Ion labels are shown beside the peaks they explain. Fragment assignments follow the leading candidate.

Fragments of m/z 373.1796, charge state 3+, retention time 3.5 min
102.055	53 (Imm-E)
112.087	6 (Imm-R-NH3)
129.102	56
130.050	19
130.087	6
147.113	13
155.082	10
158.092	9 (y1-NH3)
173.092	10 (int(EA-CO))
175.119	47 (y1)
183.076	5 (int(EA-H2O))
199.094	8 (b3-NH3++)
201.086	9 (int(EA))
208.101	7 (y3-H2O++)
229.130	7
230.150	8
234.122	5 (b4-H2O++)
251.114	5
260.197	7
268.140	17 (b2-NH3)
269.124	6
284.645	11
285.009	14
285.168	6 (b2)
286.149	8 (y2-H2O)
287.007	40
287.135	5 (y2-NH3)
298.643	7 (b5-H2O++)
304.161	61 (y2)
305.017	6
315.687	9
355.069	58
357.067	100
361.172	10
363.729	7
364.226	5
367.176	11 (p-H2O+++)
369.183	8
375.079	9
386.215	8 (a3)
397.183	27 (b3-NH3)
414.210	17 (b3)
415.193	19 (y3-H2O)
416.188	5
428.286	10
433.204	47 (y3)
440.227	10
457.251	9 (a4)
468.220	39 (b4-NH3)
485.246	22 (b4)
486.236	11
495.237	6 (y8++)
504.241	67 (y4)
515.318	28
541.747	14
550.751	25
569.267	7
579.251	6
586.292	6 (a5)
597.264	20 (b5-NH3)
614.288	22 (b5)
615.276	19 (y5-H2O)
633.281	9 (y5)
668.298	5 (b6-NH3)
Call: QREAEAEER, 99%
Modifications: none | Chemical formula: C43H72N16O19 | Precursor mass error: +0.9 ppm | Matched intensity: 54% | Backbone bonds with an ion: 8 of 8 | Order taken from the database: none

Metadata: Taxon: Marchantia polymorpha. Conditions of this sample: run type: fraction series; material: thallus with rhizoids; pooled conditions: Tak-1, Tak-2, Mpfer-1, Mpmri-1; extract: strong cation exchange fractionation; fraction: SCX fraction 8. Digestion was done with trypsin. Acquired on Q Exactive Plus with HCD.